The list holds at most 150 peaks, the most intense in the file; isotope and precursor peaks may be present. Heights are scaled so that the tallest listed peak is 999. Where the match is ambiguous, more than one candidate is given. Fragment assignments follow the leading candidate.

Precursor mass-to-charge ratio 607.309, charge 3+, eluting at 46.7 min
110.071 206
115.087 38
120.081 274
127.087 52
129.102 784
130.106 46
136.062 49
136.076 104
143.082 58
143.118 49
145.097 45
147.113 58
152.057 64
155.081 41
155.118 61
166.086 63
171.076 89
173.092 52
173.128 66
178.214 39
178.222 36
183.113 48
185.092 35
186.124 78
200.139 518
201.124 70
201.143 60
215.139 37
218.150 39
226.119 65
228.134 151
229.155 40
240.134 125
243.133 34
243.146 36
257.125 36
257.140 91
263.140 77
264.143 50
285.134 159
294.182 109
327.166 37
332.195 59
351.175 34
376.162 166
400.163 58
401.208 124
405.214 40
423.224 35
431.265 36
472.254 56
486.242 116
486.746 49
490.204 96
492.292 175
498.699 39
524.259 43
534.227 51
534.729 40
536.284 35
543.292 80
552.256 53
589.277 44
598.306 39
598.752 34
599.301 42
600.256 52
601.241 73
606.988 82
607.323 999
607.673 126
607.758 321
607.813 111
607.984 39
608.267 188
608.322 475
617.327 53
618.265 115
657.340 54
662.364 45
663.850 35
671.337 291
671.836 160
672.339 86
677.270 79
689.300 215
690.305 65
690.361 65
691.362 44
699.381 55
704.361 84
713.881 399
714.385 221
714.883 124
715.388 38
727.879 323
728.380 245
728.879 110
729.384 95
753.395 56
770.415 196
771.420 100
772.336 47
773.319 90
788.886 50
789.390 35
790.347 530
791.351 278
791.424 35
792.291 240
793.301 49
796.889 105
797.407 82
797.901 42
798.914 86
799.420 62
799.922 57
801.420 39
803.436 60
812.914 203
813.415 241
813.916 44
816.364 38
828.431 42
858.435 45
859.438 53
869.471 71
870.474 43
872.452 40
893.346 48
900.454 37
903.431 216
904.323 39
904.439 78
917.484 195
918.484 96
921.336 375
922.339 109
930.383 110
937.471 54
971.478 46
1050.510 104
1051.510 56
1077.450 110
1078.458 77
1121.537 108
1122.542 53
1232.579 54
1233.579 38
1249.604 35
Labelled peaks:
imm(H)	110.07
imm(F)	120.08
imm(Y)	136.08
a2	200.14
a2 M+1	201.14
b2	228.13
int(AFI)	332.20
y3	376.16
int(TNKQ)	472.25
y4	490.20
y5-NH3	601.24
y5	618.27
b12-NH3++	657.34
y6	689.30
y6 M+1	690.31
b6	699.38
b13-H2O++	713.88
b13-H2O++ M+1	714.39
b13-H2O++ M+2	714.88
b13-H2O++ M+3	715.39
b7-NH3	753.40
b7	770.42
b7 M+1	771.42
y7-H2O	772.34
y7-NH3	773.32
y7	790.35
y7 M+1	791.35
y14++	796.89
b8-NH3	900.45
y8	903.43
y8 M+1	904.44
b8	917.48
b8 M+1	918.48
y10	1121.54
y10 M+1	1122.54
y11-NH3	1232.58
y11-NH3 M+1	1233.58
y11	1249.60
Suggested sequence: NITNKQAFITAQNHGY, 0.99
Modified residues: none
Chemical formula: C80H122N24O25
Theoretical neutral mass: 1818.9013 Da
Bonds covered: 10 of 15
Organism: Homo sapiens
Another precursor seems to contribute: HFDYNDEKF, charge 2, m/z 607.76; its peaks: y1 166.09, b2 285.13, y2 294.18, b3 400.16, y3 423.22, b5 677.27, b6 792.29, b7 921.34, y7 930.38, y8 1077.45

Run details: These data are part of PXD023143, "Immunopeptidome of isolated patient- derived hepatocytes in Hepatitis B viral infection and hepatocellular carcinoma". The sample originates from Homo sapiens. Sample conditions: extract: HLA-I bound peptides (immunoprecipitation). The analysis was done without digesting the sample with a protease. Tandem mass spectra were obtained on Orbitrap Fusion Lumos by means of HCD fragmentation.